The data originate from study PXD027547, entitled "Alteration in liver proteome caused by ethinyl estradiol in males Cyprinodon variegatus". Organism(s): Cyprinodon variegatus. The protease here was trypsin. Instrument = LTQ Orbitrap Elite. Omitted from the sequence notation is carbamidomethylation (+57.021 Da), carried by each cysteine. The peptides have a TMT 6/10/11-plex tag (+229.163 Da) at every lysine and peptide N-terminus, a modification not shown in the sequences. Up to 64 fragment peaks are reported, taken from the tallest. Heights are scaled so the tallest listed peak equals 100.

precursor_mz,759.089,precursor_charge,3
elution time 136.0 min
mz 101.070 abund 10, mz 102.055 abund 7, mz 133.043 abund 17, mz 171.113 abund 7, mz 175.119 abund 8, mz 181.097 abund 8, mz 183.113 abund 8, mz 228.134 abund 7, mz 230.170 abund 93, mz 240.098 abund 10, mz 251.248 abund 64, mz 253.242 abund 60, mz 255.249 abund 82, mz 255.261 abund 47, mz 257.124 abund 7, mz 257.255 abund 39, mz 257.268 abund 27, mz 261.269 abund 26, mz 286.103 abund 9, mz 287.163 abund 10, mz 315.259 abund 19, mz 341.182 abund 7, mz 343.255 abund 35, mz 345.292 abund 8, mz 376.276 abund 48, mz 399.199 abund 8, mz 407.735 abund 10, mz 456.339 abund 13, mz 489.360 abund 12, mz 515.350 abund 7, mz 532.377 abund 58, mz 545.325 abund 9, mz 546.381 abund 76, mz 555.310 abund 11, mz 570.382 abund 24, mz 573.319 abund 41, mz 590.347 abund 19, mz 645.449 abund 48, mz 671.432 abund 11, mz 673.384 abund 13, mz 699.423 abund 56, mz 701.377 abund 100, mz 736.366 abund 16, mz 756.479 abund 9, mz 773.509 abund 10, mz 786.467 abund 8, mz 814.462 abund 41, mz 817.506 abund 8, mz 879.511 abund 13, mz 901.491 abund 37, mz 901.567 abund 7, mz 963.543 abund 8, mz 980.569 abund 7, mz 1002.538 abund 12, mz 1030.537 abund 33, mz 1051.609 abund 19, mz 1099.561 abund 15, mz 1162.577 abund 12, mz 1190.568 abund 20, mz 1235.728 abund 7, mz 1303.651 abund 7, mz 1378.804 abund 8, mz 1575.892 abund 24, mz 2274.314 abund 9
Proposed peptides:
#1 GGTQQLSECLAQQVGLK | high
Modified residues: only the fixed ones
Monoisotopic mass: 2274.2408 Da
Cleavages seen: 13 of 16
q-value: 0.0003
Source protein: Amine oxidase (A0A3Q2EA73)
Species: Cyprinodon variegatus
Annotation: {"376.276": "y1 +K", "489.360": "y2 +L", "546.381": "y3 +G", "645.449": "y4 +V", "773.509": "y5 +Q", "901.567": "y6 +Q", "573.319": "b4", "701.377": "b5 +Q", "814.462": "b6 +L", "901.491": "b7 +S", "1030.537": "b8 +E", "1190.568": "b9 +C", "1303.651": "b10 +L", "756.479": "y5-NH3", "555.310": "b4-H2O", "545.325": "a4", "673.384": "a5", "786.467": "a6", "1002.538": "a8", "1162.577": "a9", "101.070": "immonium Q", "102.055": "immonium E", "133.043": "immonium C(cam)", "230.170": "whole tag"}